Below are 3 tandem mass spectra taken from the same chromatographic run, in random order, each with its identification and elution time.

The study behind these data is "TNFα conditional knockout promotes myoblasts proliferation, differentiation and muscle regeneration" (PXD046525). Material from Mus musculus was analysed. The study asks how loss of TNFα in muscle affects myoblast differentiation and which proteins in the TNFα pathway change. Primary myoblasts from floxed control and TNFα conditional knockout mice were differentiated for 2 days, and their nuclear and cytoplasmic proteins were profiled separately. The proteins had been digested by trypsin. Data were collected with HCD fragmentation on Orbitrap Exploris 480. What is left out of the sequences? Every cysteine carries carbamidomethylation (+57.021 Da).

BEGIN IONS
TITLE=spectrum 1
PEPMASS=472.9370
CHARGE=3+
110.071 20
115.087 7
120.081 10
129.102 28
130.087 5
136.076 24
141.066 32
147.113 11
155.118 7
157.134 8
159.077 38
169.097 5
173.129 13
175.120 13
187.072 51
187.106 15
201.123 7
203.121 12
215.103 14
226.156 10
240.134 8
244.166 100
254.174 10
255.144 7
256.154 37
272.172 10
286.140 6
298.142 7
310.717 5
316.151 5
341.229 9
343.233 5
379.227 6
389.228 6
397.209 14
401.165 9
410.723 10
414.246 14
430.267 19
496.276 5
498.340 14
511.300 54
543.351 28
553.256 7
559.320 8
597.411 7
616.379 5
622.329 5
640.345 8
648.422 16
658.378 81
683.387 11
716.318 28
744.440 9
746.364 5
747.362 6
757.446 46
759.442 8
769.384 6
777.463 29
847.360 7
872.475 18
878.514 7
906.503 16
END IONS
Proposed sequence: ALRPPLEEPAAPR
Conf.: very high
Peak labels: 175.120 is y1, 272.172 is y2, 414.246 is y4, 511.300 is y5, 256.154 is y5²⁺, 640.345 is y6, 769.384 is y7, 341.229 is b3, 648.422 is b6, 777.463 is b7, 906.503 is b8, 255.144 is y2-NH3, 622.329 is y6-H2O, 157.134 is a2, 878.514 is a8, 240.134 is internal PAA, 298.142 is internal EPA
Eluted at 33.3 min

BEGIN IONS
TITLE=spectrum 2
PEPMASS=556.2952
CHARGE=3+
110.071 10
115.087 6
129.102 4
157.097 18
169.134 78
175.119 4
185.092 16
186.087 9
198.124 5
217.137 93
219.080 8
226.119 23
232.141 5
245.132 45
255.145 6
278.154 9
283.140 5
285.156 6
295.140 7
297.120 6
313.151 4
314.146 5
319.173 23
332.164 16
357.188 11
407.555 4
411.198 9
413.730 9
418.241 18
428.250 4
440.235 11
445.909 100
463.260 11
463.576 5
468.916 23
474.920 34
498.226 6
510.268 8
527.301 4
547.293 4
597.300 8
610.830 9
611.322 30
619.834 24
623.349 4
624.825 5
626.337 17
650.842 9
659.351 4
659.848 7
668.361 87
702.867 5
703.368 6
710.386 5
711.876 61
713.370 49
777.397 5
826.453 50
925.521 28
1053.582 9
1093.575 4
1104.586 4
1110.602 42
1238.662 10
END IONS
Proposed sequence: LMSPQGQVLSAHVSGR
Conf.: very high
Peak labels: 175.119 is y1, 232.141 is y2, 319.173 is y3, 418.241 is y4, 278.154 is y5²⁺, 626.337 is y6, 713.370 is y7, 357.188 is y7²⁺, 826.453 is y8, 413.730 is y8²⁺, 925.521 is y9, 463.260 is y9²⁺, 1053.582 is y10, 1110.602 is y11, 1238.662 is y12, 619.834 is y12²⁺, 668.361 is y13²⁺, 445.909 is y13³⁺, 711.876 is y14²⁺, 474.920 is y14³⁺, 777.397 is y15²⁺, 245.132 is b2, 332.164 is b3, 1093.575 is y11-NH3, 547.293 is y11-NH3²⁺, 610.830 is y12-H2O²⁺, 611.322 is y12-NH3²⁺, 659.351 is y13-H2O²⁺, 659.848 is y13-NH3²⁺, 702.867 is y14-H2O²⁺, 703.368 is y14-NH3²⁺, 217.137 is a2, 157.097 is internal SP-CO, 185.092 is internal SP, 186.087 is internal QG, 198.124 is internal PQ-CO, 219.080 is internal MS, 226.119 is internal PQ, 283.140 is internal PQG, 285.156 is internal GQV, 295.140 is internal SPQ-H2O, 313.151 is internal SPQ, 314.146 is internal QGQ, 411.198 is internal PQGQ, 428.250 is internal QVLS, 510.268 is internal PQGQV, 623.349 is internal PQGQVL, 110.071 is H immonium
Eluted at 34.0 min

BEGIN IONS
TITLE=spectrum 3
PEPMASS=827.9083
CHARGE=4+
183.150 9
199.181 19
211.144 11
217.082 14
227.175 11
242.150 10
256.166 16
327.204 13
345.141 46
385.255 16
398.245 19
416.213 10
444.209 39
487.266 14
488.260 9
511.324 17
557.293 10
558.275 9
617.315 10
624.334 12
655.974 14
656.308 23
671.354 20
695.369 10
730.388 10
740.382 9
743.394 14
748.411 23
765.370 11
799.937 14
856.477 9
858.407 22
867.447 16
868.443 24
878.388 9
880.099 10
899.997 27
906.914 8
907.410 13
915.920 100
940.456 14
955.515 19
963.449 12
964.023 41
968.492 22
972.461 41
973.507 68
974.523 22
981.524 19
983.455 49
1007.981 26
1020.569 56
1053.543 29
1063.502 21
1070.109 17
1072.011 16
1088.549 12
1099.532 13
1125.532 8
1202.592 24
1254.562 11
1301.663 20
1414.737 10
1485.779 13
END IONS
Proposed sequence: AALAALCPGDLIQAIN(deam)GESTELMTHLEAQNR
Conf.: high
Peak labels: 488.260 is y4, 730.388 is y6, 867.447 is y7, 968.492 is y8, 1099.532 is y9, 765.370 is y13²⁺, 858.407 is y15²⁺, 915.920 is y16²⁺, 972.461 is y17²⁺, 1007.981 is y18²⁺, 1072.011 is y19²⁺, 880.099 is y24³⁺, 256.166 is b3, 327.204 is b4, 398.245 is b5, 511.324 is b6, 671.354 is b7, 940.456 is b10, 1053.543 is b11, 906.914 is y16-H2O²⁺, 907.410 is y16-NH3²⁺, 963.449 is y17-H2O²⁺, 1063.502 is y19-NH3²⁺, 624.334 is internal PGDLIQ
Eluted at 87.0 min